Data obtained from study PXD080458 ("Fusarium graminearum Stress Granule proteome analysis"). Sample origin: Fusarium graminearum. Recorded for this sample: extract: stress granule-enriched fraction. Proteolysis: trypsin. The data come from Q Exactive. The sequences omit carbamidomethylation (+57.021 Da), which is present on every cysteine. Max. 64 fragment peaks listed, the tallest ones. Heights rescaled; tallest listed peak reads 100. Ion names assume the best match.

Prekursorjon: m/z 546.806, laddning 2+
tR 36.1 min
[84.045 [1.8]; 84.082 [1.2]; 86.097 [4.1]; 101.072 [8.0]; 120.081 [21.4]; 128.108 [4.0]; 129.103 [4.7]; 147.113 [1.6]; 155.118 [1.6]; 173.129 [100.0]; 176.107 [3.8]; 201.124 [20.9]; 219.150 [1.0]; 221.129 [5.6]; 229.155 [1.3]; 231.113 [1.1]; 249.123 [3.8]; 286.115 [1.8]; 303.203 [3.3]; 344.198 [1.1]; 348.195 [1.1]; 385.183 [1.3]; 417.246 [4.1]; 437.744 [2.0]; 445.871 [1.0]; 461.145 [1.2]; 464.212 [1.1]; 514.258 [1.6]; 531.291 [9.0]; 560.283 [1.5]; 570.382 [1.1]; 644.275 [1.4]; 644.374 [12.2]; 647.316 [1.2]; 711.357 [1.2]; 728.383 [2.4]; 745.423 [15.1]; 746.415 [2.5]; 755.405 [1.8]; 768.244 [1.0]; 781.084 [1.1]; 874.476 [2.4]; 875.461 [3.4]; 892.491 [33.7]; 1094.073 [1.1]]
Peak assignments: y1 +K 147.113 | y3 +GV 303.203 | y4 +N 417.246 | y5 +N 531.291 | y6 +L 644.374 | y7 +T 745.423 | y8 +F 892.491 | b2 +TV 201.124 | b3 +F 348.195 | y1-H2O 129.103 | y2-NH3 229.155 | y5-NH3 514.258 | y8-H2O 874.476 | y8-NH3 875.461 | y8-H2O^2 437.744 | a2 173.129 | internal FT-CO 221.129 | internal FT-H2O 231.113 | internal FT 249.123 | internal NNG 286.115 | internal NNGV 385.183 | immonium K-NH3 84.082 | immonium L/I 86.097 | immonium F 120.081
Potential peptides:
* TVFTLNNGVK (very high, 99%)
Molecular formula: C49H81N13O15 | Cleavages seen: 7 of 9 | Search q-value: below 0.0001 | Protein: NADP-dependent oxidoreductase domain-containing protein (FUG_LOCUS562588, A0A2H3GPW0) | Species: Gibberella zeae | Neutral mass: 1091.597 Da | Residues whose order the peaks leave open: T1-V2, G8-V9